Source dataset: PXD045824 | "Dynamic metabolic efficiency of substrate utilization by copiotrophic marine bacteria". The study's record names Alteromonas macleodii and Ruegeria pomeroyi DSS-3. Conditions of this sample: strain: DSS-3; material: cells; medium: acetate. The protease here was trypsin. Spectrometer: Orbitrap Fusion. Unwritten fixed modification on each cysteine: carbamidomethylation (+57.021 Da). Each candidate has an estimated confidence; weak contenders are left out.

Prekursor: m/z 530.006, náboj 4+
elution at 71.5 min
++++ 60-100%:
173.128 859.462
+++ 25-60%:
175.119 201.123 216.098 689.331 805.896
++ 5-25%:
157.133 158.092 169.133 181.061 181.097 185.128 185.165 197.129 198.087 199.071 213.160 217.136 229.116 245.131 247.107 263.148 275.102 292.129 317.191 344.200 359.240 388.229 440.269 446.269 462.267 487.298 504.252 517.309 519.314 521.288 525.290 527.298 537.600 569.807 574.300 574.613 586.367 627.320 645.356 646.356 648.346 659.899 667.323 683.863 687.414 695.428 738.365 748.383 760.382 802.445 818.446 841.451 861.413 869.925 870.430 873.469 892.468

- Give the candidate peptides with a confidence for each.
    SQYQDELDRLQSEHAAAR (secure)

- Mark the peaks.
  y1-NH3 at 158.09, y1 at 175.12, b2-H2O at 198.09, b2-NH3 at 199.07, b2 at 216.10, y5²⁺ at 263.15, y3 at 317.19, y4 at 388.23, y5 at 525.29, y14³⁺ at 537.60, y10²⁺ at 569.81, y11²⁺ at 627.32, y12²⁺ at 683.86, y13²⁺ at 748.38, y14²⁺ at 805.90, y15-NH3²⁺ at 861.41, y15²⁺ at 869.93, y15²⁺ iso1 at 870.43

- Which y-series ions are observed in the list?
  y1, y3, y4, y5, y10, y11, y12, y13, y14 and y15.

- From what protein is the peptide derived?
  OmpA domain protein (SPO3171, Q5LNN2, Ruegeria pomeroyi), residues 372 to 389.

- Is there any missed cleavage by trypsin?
  Uncut after R9; total 1.

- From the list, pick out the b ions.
  b2.